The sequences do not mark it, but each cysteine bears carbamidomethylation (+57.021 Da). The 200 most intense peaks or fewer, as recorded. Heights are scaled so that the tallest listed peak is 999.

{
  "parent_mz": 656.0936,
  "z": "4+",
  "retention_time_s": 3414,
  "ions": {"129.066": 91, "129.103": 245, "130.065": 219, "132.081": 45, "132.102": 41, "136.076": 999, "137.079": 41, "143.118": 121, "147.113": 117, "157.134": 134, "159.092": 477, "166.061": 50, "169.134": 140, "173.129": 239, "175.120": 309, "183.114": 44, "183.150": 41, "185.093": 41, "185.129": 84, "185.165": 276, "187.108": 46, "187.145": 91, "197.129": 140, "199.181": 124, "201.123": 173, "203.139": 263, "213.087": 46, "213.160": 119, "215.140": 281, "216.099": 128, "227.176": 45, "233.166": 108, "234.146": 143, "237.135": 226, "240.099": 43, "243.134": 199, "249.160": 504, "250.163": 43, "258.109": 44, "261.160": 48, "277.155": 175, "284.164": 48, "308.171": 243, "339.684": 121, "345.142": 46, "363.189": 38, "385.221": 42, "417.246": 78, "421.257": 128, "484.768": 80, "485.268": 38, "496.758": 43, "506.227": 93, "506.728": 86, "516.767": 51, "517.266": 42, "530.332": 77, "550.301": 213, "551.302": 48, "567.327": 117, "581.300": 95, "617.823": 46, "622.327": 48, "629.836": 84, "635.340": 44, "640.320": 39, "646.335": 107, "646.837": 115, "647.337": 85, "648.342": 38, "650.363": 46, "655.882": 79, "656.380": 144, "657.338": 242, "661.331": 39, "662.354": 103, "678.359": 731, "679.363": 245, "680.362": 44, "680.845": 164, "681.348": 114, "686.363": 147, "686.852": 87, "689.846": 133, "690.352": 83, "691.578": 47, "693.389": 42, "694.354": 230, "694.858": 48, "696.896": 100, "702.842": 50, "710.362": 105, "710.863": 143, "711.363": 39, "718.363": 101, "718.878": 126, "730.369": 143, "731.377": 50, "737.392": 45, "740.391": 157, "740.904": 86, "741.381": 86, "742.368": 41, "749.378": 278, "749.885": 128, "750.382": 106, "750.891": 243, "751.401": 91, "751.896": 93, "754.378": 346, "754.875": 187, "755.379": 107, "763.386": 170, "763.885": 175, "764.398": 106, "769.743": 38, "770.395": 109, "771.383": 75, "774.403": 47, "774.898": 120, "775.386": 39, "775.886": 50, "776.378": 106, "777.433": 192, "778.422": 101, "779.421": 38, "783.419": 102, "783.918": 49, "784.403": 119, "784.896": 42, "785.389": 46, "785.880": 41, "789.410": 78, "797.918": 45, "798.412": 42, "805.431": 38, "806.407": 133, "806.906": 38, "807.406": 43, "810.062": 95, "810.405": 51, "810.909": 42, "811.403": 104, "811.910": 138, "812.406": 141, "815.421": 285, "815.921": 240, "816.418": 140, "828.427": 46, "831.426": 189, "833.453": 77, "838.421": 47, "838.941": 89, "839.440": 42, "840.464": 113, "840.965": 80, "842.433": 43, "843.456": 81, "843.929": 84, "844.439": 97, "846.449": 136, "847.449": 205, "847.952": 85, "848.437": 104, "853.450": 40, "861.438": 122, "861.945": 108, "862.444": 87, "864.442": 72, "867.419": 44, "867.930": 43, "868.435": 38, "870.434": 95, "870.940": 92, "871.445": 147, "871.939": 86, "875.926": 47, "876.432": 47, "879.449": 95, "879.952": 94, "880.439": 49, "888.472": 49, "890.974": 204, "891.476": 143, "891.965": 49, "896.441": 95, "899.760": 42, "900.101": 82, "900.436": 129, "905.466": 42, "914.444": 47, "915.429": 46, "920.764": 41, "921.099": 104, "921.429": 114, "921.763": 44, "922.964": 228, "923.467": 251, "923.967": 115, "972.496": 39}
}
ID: VHALEQVSQELETQLRM(ox)HLESK, high, 98%
Modified residues: oxidation on M17 | Monoisotopic mass: 2620.3279 Da | Matched intensity: 29% | Bond coverage: 15 of 21 | Residues the ladder does not order: V1-H2, T13-L15, R16-L19
Assignments:
147.11,y_1
234.15,y_2
363.19,y_3
629.84,y_10^2+
694.35,y_11^2+
750.89,y_12^2+
815.42,y_13^2+
879.45,y_14^2+
922.96,y_15^2+
972.50,y_16^2+
237.14,b_2
308.17,b_3
421.26,b_4
550.30,b_5
678.36,b_6
339.68,b_6^2+
777.43,b_7
496.76,b_9^2+
617.82,b_11^2+
853.45,b_15^2+
129.10,y_1-H2O
662.35,y_11-CH4SO^2+
783.42,y_13-CH4SO^2+
806.41,y_13-H2O^2+
847.45,y_14-CH4SO^2+
870.43,y_14-H2O^2+
914.44,y_15-NH3^2+
661.33,b_6-NH3
846.45,b_8-H2O
844.44,b_15-H2O^2+
650.36,a_6
345.14,int(SQE)
551.30,b_5 M+1
679.36,b_6 M+1
680.36,b_6 M+2
694.86,y_11^2+ M+1
783.92,y_13-CH4SO^2+ M+1
806.91,y_13-H2O^2+ M+1
807.41,y_13-H2O^2+ M+2
815.92,y_13^2+ M+1
816.42,y_13^2+ M+2
847.95,y_14-CH4SO^2+ M+1
870.94,y_14-H2O^2+ M+1
871.45,y_14-H2O^2+ M+2
871.94,y_14-H2O^2+ M+3
879.95,y_14^2+ M+1
923.47,y_15^2+ M+1
923.97,y_15^2+ M+2

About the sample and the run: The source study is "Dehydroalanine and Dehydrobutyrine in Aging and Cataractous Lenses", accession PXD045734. Taxon: Homo sapiens. The sample: material: lens fiber cells; extract: urea-insoluble fraction; lens region: inner nucleus. Cleaved with trypsin. Acquisition details: instrument Q Exactive, fragmentation HCD.